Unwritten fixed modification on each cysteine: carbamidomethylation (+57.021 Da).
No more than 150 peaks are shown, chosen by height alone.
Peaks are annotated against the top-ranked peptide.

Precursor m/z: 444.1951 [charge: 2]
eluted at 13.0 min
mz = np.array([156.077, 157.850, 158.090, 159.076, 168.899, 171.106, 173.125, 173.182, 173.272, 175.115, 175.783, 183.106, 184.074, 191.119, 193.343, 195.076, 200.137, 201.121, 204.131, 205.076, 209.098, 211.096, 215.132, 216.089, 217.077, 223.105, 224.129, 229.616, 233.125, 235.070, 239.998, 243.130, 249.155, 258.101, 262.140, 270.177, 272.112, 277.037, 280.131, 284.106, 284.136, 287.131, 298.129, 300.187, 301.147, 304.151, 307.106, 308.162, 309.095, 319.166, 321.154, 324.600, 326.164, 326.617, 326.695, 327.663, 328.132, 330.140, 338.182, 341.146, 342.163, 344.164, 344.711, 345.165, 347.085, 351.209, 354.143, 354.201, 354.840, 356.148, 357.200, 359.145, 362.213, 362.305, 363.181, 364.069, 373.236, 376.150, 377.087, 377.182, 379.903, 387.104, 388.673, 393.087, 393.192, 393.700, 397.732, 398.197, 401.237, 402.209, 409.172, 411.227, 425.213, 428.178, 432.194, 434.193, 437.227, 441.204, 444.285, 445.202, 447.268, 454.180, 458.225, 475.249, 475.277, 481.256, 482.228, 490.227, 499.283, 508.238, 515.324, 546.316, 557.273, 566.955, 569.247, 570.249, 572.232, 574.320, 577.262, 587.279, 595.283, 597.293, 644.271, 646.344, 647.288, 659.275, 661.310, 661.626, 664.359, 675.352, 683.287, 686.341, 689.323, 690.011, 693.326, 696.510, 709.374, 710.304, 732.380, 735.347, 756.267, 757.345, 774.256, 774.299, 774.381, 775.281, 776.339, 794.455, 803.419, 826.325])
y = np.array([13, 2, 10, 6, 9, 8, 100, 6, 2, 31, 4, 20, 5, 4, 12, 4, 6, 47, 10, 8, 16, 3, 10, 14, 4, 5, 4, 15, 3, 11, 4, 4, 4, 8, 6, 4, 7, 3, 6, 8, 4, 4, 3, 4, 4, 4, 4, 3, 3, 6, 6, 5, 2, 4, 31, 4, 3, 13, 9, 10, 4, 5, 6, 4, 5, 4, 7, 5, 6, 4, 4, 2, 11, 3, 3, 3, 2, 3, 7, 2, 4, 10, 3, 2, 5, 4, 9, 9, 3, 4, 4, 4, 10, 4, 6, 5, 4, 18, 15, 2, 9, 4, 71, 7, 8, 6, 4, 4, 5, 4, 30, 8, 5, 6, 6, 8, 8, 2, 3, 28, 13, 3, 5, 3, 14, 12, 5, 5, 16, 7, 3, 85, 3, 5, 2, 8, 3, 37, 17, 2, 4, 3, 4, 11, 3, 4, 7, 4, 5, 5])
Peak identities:
175.115	y1 +R
338.182	y2 +Y
425.213	y3 +S
572.232	y4 +M(ox)
659.275	y5 +S
330.140	y5 2+
774.299	y6 +D
158.090	y1-NH3
321.154	y2-NH3
508.238	y4-CH4SO
595.283	y5-CH4SO
710.304	y6-CH4SO
756.267	y6-H2O
298.129	b3-H2O
201.121	a2
Proposed sequence: LDSM(ox)SYR - 90%
Modified residues: oxidation on M4
Elemental formula: C36H58N10O14S
Bonds covered: 6 of 6
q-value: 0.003
Precursor neutral mass: 886.376 Da

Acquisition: The origin of the sample is Gallus gallus. Serum proteins reduced with DTT, alkylated with iodoacetamide, trypsin-digested; nanoLC on C18 (30 min gradient) coupled to Bruker impact II Q-TOF, positive-mode CID MS/MS; each sample injected in triplicate. Conditions of this sample: strain: Hy-line Brown; material: serum; heat stress: chronic cyclic 27-35 °C; method: nanoLC-MS/MS Q-TOF positive mode. Protease used: trypsin.